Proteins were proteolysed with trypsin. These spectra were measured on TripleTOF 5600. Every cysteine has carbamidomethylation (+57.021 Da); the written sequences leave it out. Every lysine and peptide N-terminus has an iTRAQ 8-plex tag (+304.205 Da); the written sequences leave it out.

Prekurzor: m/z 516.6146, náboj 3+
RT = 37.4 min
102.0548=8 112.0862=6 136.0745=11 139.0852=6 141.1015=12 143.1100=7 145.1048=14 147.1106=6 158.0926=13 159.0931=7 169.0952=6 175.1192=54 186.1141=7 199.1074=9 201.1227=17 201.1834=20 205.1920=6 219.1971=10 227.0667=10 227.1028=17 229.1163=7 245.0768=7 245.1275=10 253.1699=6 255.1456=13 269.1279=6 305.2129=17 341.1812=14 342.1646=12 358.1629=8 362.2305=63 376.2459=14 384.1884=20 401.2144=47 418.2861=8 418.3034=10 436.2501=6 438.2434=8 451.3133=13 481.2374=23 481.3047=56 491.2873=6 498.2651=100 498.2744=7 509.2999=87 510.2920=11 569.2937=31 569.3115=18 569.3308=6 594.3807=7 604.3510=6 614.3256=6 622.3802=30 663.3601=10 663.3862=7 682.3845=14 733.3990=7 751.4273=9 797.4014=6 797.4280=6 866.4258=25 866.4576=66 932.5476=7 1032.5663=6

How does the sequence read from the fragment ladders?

Precursor at m/z 516.6146 and 3+, hence neutral mass 1546.822 Da.

The y series goes from the C-terminus, and its starting value is water plus a proton (19.018):
y1 175.1192: +156.1014 = R
y3 401.2144: +226.0952 = a gap, perhaps E + P
y4 498.2651: +97.0507 = P
y5 569.3115: +71.0464 = A
y6 682.3845: +113.0730 = L/I
y7 797.4280: +115.0435 = D
Subtracting the last y ion from MH+: 750.40 = a gap of unknown composition

b series, N-terminal residue first, counted from a proton (1.007):
b1 362.2305: +361.2232 = G with the terminal +304.21
b2 509.2999: +147.0694 = F
b3 622.3802: +113.0803 = L/I
b4 751.4273: +129.0471 = E
b5 866.4576: +115.0303 = D

Partial sequence: GFLEDLAP[gap 226.0952]R. Each L may be isoleucine.

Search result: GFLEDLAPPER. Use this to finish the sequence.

PE accounts for the 226.0952 gap (calc. 226.095).
Its calculated mass is 1546.830 Da, and the precursor gives 1546.822.

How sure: high
Labelled peaks:
imm(E)	102.05
imm(R-NH3)	112.09
internal AP-CO	141.10
y1-NH3	158.09
internal AP	169.10
y1	175.12
internal PE-CO	199.11
internal DL-CO	201.12
internal ED-H2O	227.07
internal PE	227.10
internal DL	229.12
internal ED	245.08
cleaved tag	305.21
internal LED	358.16
b1	362.23
y3-NH3	384.19
y3	401.21
y4-NH3	481.24
a2	481.30
b2-H2O	491.29
y4	498.27
b2	509.30
y5	569.31
a3	594.38
b3	622.38
y6	682.38
b4	751.43
y7	797.43
b5	866.46
b7-H2O	1032.57